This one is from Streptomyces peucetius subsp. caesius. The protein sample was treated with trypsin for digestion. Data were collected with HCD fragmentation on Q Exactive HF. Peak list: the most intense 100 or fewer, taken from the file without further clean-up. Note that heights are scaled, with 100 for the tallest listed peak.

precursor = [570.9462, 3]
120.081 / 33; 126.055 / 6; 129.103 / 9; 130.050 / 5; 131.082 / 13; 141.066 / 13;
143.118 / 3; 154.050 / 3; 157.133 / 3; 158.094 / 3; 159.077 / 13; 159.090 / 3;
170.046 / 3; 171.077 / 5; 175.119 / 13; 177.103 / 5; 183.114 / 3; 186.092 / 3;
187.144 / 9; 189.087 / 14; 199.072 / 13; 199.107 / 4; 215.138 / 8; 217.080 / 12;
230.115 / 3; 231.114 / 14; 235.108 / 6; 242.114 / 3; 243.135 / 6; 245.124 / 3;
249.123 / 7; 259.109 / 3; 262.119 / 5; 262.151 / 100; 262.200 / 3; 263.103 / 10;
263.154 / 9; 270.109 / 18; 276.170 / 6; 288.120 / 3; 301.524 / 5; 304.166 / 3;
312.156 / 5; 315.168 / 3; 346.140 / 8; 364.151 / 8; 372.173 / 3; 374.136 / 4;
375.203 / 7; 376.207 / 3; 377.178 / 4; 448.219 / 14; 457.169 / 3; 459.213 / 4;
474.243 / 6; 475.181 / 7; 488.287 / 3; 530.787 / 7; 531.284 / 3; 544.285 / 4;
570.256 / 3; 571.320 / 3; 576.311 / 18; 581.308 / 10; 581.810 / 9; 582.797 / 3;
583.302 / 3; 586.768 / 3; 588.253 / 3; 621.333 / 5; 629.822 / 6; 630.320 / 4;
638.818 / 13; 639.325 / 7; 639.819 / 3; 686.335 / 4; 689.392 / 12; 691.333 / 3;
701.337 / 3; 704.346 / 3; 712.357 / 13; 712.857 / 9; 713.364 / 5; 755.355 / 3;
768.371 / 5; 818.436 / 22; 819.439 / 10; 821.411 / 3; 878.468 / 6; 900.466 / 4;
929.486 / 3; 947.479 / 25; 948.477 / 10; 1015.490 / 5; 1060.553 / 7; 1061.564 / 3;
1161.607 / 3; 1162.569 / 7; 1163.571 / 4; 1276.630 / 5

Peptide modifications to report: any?
No, none.

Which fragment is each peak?
ion	m/z
immonium F	120.081
a2	131.082
b2-H2O	141.066
y1-NH3	158.094
b2	159.077
y1	175.119
internal TL-CO	187.144
internal SE-CO	189.087
internal SE-H2O	199.072
internal TL	215.138
internal SE	217.080
internal FD-CO	235.108
internal LE	243.135
y2-NH3	245.124
y2	262.151
internal FD	263.103
y2 13C	263.154
b3-H2O	270.109
b3	288.120
internal KAD	315.168
internal SEF-H2O	346.140
internal SEF	364.151
y3	377.178
y4	448.219
y8²⁺	474.243
y9²⁺	530.787
y9²⁺ 13C	531.284
y5	576.311
y10²⁺	581.308
y10²⁺ 13C	581.810
y11-H2O²⁺	629.822
y11-H2O²⁺ 13C	630.320
y11²⁺	638.818
y11²⁺ 13C	639.325
y6	689.392
y12²⁺	712.357
y12²⁺ 13C	712.857
y12²⁺ 13C2	713.364
y13-NH3²⁺	768.371
y7	818.436
y7 13C	819.439
y8	947.479
y8 13C	948.477
y9	1060.553
y9 13C	1061.564
y10	1161.607
y11	1276.630

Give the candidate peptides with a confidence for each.
ASEFDTLEELKADSR
Assignment confidence: 99%
Alternatives: none

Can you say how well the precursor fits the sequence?
Calculated m/z 570.9442 implies an error of +3.5 ppm.